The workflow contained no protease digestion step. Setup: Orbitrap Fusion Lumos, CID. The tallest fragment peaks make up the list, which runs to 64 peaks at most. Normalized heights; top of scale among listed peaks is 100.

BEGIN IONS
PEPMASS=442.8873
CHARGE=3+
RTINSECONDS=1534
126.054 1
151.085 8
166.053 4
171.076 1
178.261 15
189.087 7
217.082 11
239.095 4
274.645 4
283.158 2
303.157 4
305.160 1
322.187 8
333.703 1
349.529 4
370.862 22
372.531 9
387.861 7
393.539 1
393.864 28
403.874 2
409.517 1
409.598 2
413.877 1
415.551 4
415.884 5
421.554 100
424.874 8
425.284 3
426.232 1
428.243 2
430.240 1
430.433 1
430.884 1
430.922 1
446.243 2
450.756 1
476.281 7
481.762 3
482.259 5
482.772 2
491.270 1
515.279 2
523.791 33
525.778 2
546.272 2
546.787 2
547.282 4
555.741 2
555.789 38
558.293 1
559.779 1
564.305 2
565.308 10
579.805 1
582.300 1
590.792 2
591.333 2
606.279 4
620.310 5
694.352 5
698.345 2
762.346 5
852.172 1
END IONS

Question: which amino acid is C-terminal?
Phenylalanine [F].

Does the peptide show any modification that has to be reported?
Yes, namely oxidation on M3.

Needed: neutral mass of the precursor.
1325.640 Da, the result of (m/z minus 1.00728) times 3.

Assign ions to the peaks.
[(189.087, "a2"), (217.082, "b2"), (274.645, "y4-NH3^2"), (283.158, "y4^2"), (305.160, "y2-NH3"), (322.187, "y2"), (370.862, "y8^3"), (413.877, "y9^3"), (421.554, "prec-CH4SO^3"), (523.791, "y8-CH4SO^2"), (546.272, "int(EM(+15.99)RL)"), (546.787, "y8-H2O^2"), (547.282, "y8-NH3^2"), (555.789, "y8^2"), (565.308, "y4"), (620.310, "y9^2"), (694.352, "y5"), (698.345, "b6-CH4SO"), (762.346, "b6")]

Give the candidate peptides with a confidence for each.
SEM(+15.99)RLEKDRF (confidence 0.99)